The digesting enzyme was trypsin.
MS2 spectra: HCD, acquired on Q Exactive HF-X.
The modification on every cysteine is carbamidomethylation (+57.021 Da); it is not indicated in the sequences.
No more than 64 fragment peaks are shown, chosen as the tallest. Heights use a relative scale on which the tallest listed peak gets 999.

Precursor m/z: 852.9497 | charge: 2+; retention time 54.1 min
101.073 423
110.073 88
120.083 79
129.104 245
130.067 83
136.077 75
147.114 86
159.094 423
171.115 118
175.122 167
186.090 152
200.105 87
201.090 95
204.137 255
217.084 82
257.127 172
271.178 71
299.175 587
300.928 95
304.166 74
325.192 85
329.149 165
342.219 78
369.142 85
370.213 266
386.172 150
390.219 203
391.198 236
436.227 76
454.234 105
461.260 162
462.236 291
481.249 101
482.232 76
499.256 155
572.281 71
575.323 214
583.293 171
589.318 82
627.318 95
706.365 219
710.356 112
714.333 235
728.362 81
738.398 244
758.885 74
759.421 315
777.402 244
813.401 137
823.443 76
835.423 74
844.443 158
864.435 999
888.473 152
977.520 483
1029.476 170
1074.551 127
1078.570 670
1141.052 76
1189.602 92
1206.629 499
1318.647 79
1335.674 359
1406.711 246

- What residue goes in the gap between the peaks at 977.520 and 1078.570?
  The match is threonine (T): gap 101.050, residue mass 101.048.

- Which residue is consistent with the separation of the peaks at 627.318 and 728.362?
  Gap 101.044: threonine (T), residue mass 101.048.

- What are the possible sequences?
  IGQAEQTISAMLASER (prob. 0.90)

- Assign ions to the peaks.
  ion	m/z
y1	175.122
y2	304.166
y3	391.198
y4	462.236
y5	575.323
y6	706.365
y7	777.402
y8	864.435
y9	977.520
y10	1078.570
y11	1206.629
y12	1335.674
y13	1406.711
b2	171.115
b3	299.175
b4	370.213
b5	499.256
b6	627.318
b7	728.362
y11-NH3	1189.602
y12-NH3	1318.647
y14-H2O(2+)	758.885
b5-H2O	481.249
b5-NH3	482.232
b7-H2O	710.356
b8-H2O	823.443
a3	271.178
a4	342.219
int(GQ)	186.090
int(QA)	200.105
int(AE)	201.090
int(SE)	217.084
int(GQA)	257.127
int(QAE)	329.149
int(GQAE)	386.172
immonium Q	101.073

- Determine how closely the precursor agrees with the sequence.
  Calculation gives m/z 852.9329, hence an error of +19.7 ppm.

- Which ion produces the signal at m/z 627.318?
  Identity of m/z 627.318: b6 - the first 6 residues (IGQAEQ), charge 1+.

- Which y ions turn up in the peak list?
  y1, y2, y3, y4, y5, y6, y7, y8, y9, y10, y11, y12 and y13.

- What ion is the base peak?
  At m/z 864.435 the ion is y8, which denotes the last 8 residues (SAMLASER), charge 1+.